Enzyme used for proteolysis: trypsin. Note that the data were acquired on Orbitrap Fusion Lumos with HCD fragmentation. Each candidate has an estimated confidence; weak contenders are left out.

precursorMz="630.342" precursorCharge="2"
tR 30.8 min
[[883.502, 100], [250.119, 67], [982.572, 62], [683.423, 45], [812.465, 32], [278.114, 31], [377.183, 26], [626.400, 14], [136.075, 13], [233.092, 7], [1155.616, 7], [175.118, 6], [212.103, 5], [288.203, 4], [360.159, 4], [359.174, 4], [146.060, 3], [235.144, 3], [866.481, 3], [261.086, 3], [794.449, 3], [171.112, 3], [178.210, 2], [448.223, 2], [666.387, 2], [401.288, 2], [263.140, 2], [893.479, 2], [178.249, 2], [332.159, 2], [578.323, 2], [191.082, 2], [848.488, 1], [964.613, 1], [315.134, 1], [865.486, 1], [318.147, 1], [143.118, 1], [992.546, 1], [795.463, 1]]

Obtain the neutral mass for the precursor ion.
First m/z − 1.00728, then × 2: 1258.669 Da.

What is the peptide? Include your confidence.
NYVAEGPQILR (99%)

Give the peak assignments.
- 136.075: immonium Y
- 143.118: int(VA-CO)
- 171.112: int(VA)
- 175.118: y1
- 235.144: int(YV-CO)
- 250.119: a2
- 261.086: b2-NH3
- 263.140: int(YV)
- 278.114: b2
- 288.203: y2
- 359.174: b3-H2O
- 360.159: b3-NH3
- 377.183: b3
- 401.288: y3
- 448.223: b4
- 626.400: y5
- 683.423: y6
- 794.449: y7-H2O
- 812.465: y7
- 865.486: y8-H2O
- 866.481: y8-NH3
- 883.502: y8
- 982.572: y9

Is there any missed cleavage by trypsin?
It has none.